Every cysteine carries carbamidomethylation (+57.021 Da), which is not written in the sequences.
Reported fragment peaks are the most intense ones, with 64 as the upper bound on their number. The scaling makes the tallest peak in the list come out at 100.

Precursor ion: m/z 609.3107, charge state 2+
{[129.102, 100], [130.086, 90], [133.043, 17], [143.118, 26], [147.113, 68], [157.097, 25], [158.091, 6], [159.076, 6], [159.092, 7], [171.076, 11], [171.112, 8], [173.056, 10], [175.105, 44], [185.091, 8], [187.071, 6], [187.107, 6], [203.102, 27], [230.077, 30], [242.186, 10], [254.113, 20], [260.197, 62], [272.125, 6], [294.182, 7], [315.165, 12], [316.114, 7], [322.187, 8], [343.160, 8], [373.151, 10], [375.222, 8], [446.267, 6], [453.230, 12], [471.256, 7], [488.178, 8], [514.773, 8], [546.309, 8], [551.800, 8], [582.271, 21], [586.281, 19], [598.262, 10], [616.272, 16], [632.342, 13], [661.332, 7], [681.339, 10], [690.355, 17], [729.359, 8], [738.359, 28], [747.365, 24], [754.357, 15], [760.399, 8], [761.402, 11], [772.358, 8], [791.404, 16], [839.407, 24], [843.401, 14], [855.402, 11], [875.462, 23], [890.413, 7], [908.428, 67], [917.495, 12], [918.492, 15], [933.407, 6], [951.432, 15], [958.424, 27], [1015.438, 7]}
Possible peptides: {"DGGIKDWADLK": "99%"}
Theoretical neutral mass: 1216.6088 Da | Error: -1.6 ppm | Backbone bonds with an ion: 10 of 10 | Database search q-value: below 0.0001 | Species: Cupriavidus metallidurans | Precursor neutral mass: 1216.607 Da | Order not shown by the fragments: none
Peaks accounted for:
147.11 y1
260.20 y2
375.22 y3
446.27 y4
632.34 y5
747.37 y6
875.46 y7
551.80 y10^2+
173.06 b2
230.08 b3
343.16 b4
471.26 b5
586.28 b6
772.36 b7
843.40 b8
958.42 b9
129.10 y1-18
130.09 y1-17
242.19 y2-18
729.36 y6-18
514.77 y9-17^2+
754.36 b7-18
315.17 a4
373.15 internal DWA
488.18 internal DWAD
159.09 imm(W)

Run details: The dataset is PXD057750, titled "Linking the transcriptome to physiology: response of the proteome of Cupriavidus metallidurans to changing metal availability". Species: Cupriavidus metallidurans CH34. The sample: medium: Tris-buffered mineral salt medium with sodium gluconate. Peptides were generated by digestion with trypsin. Peptides were fragmented with HCD and the spectra were recorded on Orbitrap Exploris 480.